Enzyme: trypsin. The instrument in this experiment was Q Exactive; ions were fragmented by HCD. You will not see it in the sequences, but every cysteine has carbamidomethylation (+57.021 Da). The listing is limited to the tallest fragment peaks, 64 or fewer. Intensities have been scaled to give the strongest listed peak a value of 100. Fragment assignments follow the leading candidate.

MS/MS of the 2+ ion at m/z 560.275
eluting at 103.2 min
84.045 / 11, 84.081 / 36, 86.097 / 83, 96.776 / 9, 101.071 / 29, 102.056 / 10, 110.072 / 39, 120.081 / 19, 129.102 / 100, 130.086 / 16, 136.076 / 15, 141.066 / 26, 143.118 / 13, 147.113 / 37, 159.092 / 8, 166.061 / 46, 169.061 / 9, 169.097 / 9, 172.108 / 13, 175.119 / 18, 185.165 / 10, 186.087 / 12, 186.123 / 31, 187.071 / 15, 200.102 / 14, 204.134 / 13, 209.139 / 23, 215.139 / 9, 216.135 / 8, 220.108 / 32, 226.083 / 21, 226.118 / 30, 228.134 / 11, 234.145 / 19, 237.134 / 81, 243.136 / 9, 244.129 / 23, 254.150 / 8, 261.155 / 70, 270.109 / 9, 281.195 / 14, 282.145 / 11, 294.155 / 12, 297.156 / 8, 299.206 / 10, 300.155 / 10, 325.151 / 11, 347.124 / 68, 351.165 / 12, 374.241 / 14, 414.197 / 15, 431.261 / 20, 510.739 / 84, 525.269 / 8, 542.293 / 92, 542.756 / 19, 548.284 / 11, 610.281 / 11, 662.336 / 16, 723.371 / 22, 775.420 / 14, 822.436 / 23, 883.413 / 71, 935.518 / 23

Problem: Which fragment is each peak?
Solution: 147.11 = y1 +K, 234.15 = y2 +S, 548.28 = y4 +WQ, 883.41 = y7 +GMF, 510.74 = y8^2 +H, 237.13 = b2 +VH, 294.16 = b3 +G, 129.10 = y1-H2O, 130.09 = y1-NH3, 216.14 = y2-H2O, 209.14 = a2, 84.05 = imm Q-NH3, 84.08 = imm K-NH3, 101.07 = imm Q, 110.07 = imm H, 120.08 = imm F, 159.09 = imm W

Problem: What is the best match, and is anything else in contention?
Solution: VHGMFWQSK (99%)

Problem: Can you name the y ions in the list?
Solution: y1, y2, y4, y7 and y8.

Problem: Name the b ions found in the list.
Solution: b2 and b3.